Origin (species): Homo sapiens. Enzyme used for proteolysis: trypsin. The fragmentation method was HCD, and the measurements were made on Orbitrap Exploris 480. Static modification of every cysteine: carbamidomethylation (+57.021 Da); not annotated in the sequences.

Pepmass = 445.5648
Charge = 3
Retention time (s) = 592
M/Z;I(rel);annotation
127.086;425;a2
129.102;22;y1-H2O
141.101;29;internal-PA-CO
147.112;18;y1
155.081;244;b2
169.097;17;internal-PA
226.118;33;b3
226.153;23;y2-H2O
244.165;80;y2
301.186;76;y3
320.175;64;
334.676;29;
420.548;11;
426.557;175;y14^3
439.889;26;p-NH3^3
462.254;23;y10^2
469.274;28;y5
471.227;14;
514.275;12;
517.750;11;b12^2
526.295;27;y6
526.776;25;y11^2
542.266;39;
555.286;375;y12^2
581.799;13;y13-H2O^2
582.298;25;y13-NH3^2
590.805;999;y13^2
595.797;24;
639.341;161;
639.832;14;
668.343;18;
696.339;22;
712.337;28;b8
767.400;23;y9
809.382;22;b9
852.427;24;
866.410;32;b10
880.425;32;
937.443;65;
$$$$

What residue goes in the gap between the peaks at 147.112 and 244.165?
The peaks are 97.053 apart, matching proline (P) with residue mass 97.053.

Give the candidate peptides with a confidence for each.
GPAGERGSPGPAGPK
Chance of being right: 99%